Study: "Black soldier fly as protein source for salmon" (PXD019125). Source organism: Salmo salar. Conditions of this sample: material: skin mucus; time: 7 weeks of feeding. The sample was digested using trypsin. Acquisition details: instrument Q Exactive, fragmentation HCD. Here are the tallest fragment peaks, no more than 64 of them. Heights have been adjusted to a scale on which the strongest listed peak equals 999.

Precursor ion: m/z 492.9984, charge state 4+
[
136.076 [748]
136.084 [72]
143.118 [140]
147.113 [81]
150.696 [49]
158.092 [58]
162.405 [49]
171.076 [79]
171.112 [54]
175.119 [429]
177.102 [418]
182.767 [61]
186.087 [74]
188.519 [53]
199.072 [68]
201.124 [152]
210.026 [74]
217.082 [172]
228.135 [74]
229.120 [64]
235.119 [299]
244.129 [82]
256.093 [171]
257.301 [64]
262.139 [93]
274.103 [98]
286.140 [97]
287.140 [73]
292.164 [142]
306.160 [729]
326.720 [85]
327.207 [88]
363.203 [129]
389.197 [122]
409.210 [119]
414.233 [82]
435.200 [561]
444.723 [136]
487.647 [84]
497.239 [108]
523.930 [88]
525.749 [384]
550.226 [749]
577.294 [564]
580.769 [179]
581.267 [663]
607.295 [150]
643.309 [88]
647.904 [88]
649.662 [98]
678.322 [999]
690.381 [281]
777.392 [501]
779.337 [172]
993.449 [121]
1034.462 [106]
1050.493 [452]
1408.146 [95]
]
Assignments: 136.076: immonium Y | 143.118: internal AV-CO | 158.092: y_1-NH3 | 171.112: internal AV | 175.119: y_1 | 186.087: internal QG | 199.072: internal SE-H2O | 201.124: internal DI-CO | 217.082: internal SE | 229.120: internal DI | 244.129: internal KD | 256.093: internal GSE-H2O | 274.103: internal GSE | 286.140: internal AVD | 292.164: b_2 | 306.160: y_2 | 363.203: b_3 | 389.197: y_6^2 | 414.233: internal KAVD | 435.200: y_3 | 444.723: y_7-H2O^2 | 497.239: y_8^2 | 525.749: y_9^2 | 550.226: y_4 | 577.294: b_5 | 580.769: y_10-H2O^2 | 581.267: y_10-NH3^2 | 678.322: y_5 | 690.381: b_6 | 777.392: y_6 | 993.449: y_8 | 1050.493: y_9
Leading candidate: YKAVDITQGSEVKDEMR (confident)
Modified residues: none
Share of listed intensity explained: 77%
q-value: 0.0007
Source protein: SH3 domain-binding glutamic acid-rich-like protein 3 (SH3L3, B5X6G0)
Taxon: Salmo salar